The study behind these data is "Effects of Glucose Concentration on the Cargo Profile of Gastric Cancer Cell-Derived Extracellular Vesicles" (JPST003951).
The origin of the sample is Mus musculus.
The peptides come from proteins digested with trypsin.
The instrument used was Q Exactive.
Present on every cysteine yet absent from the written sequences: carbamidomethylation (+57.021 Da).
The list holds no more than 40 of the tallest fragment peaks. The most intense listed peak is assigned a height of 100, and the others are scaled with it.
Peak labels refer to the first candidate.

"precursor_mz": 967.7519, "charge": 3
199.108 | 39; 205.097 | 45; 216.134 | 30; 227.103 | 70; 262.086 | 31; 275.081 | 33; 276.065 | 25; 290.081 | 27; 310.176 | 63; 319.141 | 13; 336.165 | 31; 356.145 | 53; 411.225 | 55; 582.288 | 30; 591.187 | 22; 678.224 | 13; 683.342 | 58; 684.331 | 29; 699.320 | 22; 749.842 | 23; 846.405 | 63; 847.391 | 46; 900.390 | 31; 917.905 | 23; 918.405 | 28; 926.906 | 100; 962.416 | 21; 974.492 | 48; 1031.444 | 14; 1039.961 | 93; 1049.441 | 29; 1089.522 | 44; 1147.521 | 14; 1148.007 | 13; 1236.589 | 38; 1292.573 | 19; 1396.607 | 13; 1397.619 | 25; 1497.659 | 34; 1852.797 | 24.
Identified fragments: 310.176 y2+ +YK, 411.225 y3+ +T, 582.288 y5+ +GN, 683.342 y6+ +T, 846.405 y7+ +Y, 974.492 y8+ +K, 1089.522 y9+ +D, 1236.589 y10+ +F, 1396.607 y11+ +C, 1497.659 y12+ +T, 1852.797 y15+ +PEE, 926.906 y15++, 1039.961 y17++ +PE, 1147.521 y19++ +SK, 205.097 b2+ +GF, 319.141 b3+ +N, 1049.441 b9+, 917.905 y15-H2O++, 918.405 y15-NH3++, 591.187 b5-NH3+, 678.224 b6-NH3+, 1031.444 b9-H2O+, 199.108 int. PE-CO, 216.134 int. SK, 227.103 int. PE, 262.086 int. TC, 275.081 int. NC, 290.081 int. CE, 356.145 int. EPE
Peptide: GFNCESKPEPEETCFDKYTGNTYK
Est. probability: 99%
Next best: none close
PTMs: only the fixed ones; Explained intensity: 80%; Cleavages seen: 15 of 23; Observed mass: 2900.234 Da; Residues the ladder does not order: G1-F2, C4-E5, S6-K7, P8-E9, P10-E12, G20-N21, Y23-K24